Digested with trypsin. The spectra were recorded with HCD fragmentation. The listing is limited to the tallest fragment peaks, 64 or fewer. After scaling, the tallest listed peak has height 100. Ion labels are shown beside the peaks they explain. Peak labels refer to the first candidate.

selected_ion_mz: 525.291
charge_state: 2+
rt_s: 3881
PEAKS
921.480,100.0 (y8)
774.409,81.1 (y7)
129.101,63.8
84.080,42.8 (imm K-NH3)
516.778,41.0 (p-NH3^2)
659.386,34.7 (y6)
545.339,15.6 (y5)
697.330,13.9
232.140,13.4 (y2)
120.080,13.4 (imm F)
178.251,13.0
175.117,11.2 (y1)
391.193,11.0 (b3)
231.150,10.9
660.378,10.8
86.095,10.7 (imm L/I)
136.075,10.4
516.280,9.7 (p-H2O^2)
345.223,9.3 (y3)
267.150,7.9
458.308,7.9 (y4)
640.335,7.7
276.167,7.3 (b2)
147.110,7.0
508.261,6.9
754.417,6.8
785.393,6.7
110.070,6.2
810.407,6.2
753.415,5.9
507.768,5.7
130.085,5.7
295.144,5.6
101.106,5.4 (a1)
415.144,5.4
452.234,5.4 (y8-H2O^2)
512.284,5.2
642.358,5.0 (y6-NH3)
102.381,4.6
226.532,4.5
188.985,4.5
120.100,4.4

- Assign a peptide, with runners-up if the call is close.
  KFDNSLIGR
Posterior probability: 99%

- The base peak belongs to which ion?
  That's y8 at m/z 921.480, in other words the last 8 residues (FDNSLIGR), charge 1+.

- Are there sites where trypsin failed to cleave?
  1 left uncut: after K1.

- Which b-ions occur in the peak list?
  b2 and b3.